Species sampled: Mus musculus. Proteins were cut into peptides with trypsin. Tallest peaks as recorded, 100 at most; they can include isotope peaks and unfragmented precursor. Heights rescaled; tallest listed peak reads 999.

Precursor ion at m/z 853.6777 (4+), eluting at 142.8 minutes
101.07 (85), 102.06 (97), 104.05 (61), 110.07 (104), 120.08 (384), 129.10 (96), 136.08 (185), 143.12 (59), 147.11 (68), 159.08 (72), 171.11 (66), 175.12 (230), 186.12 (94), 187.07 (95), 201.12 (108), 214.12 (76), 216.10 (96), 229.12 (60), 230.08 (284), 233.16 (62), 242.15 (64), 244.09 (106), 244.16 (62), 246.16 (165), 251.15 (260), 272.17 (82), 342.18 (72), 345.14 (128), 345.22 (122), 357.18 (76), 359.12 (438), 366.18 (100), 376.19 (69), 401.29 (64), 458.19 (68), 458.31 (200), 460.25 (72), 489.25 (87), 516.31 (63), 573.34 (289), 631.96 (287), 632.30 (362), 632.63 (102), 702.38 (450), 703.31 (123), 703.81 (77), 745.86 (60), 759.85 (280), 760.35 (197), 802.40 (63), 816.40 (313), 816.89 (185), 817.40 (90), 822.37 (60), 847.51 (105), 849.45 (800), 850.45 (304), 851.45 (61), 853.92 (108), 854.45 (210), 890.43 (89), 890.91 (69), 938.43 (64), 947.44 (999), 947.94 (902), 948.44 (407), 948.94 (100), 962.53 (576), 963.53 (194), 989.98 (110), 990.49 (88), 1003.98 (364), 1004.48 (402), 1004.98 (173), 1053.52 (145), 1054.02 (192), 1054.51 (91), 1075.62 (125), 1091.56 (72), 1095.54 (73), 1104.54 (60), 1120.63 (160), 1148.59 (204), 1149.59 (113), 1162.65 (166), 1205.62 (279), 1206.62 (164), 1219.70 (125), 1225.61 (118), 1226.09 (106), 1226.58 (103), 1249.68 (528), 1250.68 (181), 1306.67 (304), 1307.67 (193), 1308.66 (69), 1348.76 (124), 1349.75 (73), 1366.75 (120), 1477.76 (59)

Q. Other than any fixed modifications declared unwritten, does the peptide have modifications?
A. Nope.

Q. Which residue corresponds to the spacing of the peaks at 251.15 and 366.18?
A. Observed difference: 115.03. Matching residue: aspartate (D). Residue mass: 115.03.

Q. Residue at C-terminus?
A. Arginine, symbol R.

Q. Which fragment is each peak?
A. y_1 +R (175.12) | y_2 +A (246.16) | y_3 +V (345.22) | y_4 +I (458.31) | y_5 +D (573.34) | y_6 +E (702.38) | y_7 +F (849.45) | y_8 +L (962.53) | y_9 +E (1091.56) | y_10 +G (1148.59) | y_11 +G (1205.62) | y_12 +T (1306.67) | b_2 +LH (251.15) | b_3 +D (366.18) | b_12^2+ (703.31) | b_13^2+ +L (759.85) | b_14^2+ +I (816.40) | b_16^2+ +FD (947.44) | b_16^3+ (631.96) | b_17^2+ +L (1003.98) | b_18^2+ +V (1053.52) | b_16-H2O^2+ (938.43) | VA-CO internal (143.12) | TG internal (159.08) | VA internal (171.11) | EG internal (187.07) | SI internal (201.12) | TGG internal (216.10) | DL internal (229.12) | GGE internal (244.09) | TGGE internal (345.14) | GGEL internal (357.18) | IFD internal (376.19) | immonium E (102.06) | immonium H (110.07) | immonium F (120.08) | immonium Y (136.08) | b_16^3+ isotope (632.30) | b_16^3+ 2nd isotope (632.63) | b_12^2+ isotope (703.81) | b_13^2+ isotope (760.35) | b_14^2+ isotope (816.89) | b_14^2+ 2nd isotope (817.40) | y_7 isotope (850.45) | y_7 2nd isotope (851.45) | b_16^2+ isotope (947.94) | b_16^2+ 2nd isotope (948.44) | b_16^2+ 3rd isotope (948.94) | y_8 isotope (963.53) | b_17^2+ isotope (1004.48) | b_17^2+ 2nd isotope (1004.98) | y_10 isotope (1149.59) | y_11 isotope (1206.62) | y_12 isotope (1307.67) | y_12 2nd isotope (1308.66)

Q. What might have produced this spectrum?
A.
1. LHDSISEEGHHYLIFDLVTGGELFEDIVAR - almost certain, 99%

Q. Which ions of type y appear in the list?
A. y1, y2, y3, y4, y5, y6, y7, y8, y9, y10, y11 and y12.

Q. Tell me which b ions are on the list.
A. b2, b3, b12, b13, b14, b16, b17 and b18.

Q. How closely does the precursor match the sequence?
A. The calculated value is m/z 853.6768, and the resulting error is +1.0 ppm.

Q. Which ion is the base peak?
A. For m/z 947.44, the assignment is b_16^2+: the first 16 residues (LHDSISEEGHHYLIFD), charge 2+.